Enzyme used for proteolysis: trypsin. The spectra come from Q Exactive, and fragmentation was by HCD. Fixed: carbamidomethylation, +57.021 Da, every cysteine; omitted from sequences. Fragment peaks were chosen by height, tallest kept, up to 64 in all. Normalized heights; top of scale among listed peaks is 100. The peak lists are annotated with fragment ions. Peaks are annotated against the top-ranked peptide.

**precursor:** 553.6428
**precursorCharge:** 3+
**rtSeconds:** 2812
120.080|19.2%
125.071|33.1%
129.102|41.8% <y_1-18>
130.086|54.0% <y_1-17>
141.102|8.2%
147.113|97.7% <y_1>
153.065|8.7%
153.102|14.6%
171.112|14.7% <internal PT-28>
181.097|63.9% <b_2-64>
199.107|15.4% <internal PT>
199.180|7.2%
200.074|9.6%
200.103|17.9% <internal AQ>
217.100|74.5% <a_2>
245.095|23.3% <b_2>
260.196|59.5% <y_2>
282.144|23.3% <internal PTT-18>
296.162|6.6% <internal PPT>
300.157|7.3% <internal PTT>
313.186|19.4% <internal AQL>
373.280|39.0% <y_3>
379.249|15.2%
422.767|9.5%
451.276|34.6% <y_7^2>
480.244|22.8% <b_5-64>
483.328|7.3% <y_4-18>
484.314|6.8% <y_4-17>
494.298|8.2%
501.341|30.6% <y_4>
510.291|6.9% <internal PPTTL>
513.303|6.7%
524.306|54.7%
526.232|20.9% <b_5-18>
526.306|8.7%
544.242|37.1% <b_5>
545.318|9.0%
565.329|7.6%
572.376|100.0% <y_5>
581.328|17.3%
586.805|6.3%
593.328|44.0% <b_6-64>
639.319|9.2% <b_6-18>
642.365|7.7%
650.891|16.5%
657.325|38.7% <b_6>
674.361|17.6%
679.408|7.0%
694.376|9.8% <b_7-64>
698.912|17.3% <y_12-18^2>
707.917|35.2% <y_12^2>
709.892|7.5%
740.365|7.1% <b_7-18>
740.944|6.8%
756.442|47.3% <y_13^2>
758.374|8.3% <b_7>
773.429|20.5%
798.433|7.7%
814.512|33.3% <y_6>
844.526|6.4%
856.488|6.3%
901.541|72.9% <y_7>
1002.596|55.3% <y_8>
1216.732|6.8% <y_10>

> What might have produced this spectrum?
M[Oxidation]PPTTLTSK[GG]AQLLK
Probability: 0.99

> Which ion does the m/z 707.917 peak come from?
Ion: y_12^2. m/z: 707.917. Corresponds to the last 12 residues (PTTLTSKAQLLK), charge 2+.

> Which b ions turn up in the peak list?
b2, b5, b6 and b7.

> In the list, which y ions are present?
y1, y2, y3, y4, y5, y6, y7, y8, y10, y12 and y13.

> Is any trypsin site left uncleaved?
No missed sites.